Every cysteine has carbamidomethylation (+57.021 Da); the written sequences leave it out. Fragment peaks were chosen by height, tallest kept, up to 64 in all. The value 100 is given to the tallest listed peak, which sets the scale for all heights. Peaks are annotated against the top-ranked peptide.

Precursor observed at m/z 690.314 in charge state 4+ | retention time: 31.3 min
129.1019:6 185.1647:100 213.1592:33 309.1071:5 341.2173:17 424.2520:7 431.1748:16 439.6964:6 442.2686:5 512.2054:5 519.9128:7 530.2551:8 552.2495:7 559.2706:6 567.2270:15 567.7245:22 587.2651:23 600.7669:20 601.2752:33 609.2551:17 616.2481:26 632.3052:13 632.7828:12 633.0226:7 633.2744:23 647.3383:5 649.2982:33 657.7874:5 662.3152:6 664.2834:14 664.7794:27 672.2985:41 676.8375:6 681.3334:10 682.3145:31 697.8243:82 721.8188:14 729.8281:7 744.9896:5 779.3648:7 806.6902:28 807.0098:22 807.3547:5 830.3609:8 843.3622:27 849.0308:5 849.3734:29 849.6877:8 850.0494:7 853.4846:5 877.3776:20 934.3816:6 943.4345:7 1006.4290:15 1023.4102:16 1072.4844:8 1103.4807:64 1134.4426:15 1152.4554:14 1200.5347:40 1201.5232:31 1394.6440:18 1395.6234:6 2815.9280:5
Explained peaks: 129.10 a(1) | 552.25 y(9)++ | 600.77 y(10)++ | 647.34 y(5) | 649.30 y(11)++ | 697.82 y(12)++ | 877.38 y(7) | 1006.43 b(7) | 1103.48 y(9) | 1200.53 y(10) | 1394.64 y(12)
Sequences that fit:
  [+43.0058]-IQWCTHHKDDPPPPEDDENKEK (prob. 90%)
Theoretical neutral mass: 2757.2089 Da
Source protein: S-phase kinase-associated protein 1 (SKP1, P63208)
Position in protein: 59-80
Taxon: Homo sapiens
Observed mass: 2757.227 Da
Order not fixed by the main ion series: I1-H7, K8-D10, P14-E15, E18-K22

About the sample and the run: Source organism: Homo sapiens. Precursor fragmentation: HCD.